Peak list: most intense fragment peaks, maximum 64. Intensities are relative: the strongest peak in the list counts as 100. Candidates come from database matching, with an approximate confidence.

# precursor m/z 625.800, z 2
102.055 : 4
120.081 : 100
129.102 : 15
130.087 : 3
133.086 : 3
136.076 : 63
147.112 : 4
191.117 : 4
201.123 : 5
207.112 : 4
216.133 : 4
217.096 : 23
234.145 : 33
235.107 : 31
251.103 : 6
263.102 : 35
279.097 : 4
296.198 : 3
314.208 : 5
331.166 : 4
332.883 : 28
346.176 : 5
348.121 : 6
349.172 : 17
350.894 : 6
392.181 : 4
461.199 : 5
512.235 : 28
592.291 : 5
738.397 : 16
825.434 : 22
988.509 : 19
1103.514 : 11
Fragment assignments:
| m/z | ion |
|---|---|
| 147.112 | y1 +K |
| 234.145 | y2 +S |
| 349.172 | y3 +D |
| 512.235 | y4 +Y |
| 738.397 | y6 +LL |
| 825.434 | y7 +S |
| 988.509 | y8 +Y |
| 1103.514 | y9 +D |
| 263.102 | b2 +FD |
| 129.102 | y1-H2O |
| 130.087 | y1-NH3 |
| 216.133 | y2-H2O |
| 235.107 | a2 |
| 201.123 | int. SL |
| 251.103 | int. YS |
| 279.097 | int. DY |
| 296.198 | int. SLL-H2O |
| 314.208 | int. SLL |
| 392.181 | int. LYD |
| 120.081 | Imm-F |
| 136.076 | Imm-Y |
Candidate: FDYSLLYDSK - 0.99
Mods: none
Formula: C59H83N11O19
Intensity explained: 82%
Bonds covered: 8 of 9
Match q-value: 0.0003
Protein match: GTPase-activating protein BEM2/IPL2 (BEM2, P39960)
Taxon: Saccharomyces cerevisiae
Measured neutral mass: 1249.585 Da
Stretches of unproven order: none

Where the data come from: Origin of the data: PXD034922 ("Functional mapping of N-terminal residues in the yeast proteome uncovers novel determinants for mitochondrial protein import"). Species of origin: Saccharomyces cerevisiae. The digestion used trypsin. Acquisition details: instrument Q Exactive, fragmentation HCD.